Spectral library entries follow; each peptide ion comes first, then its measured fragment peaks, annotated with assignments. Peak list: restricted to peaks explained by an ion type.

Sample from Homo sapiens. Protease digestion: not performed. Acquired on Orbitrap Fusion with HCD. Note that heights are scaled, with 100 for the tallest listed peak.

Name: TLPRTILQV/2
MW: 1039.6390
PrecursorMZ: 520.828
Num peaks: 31
84.044 15 imm(Q-NH3)
86.096 50 imm(L/I)
101.071 23 imm(Q)
118.086 11 y1
187.144 95 a2
197.129 3 b2-H2O
215.139 43 b2
228.135 13 y2-H2O
229.119 10 y2-NH3
242.150 5 int LQ
246.145 9 y2
254.161 4 int PR
359.230 3 y3
405.249 3 y7-NH3++
413.762 31 y7++
440.298 4 a4
451.267 3 b4-NH3
453.283 5 b8-H2O++
462.288 22 b8++
468.294 11 b4
541.346 3 a5
569.342 4 b5
581.378 12 int PRTIL
654.431 5 a6
682.427 11 b6
709.436 23 int PRTILQ
767.515 10 a7
795.509 32 b7
809.489 12 y7-NH3
826.516 100 y7
923.568 11 b8
ID confidence: very strong, 99%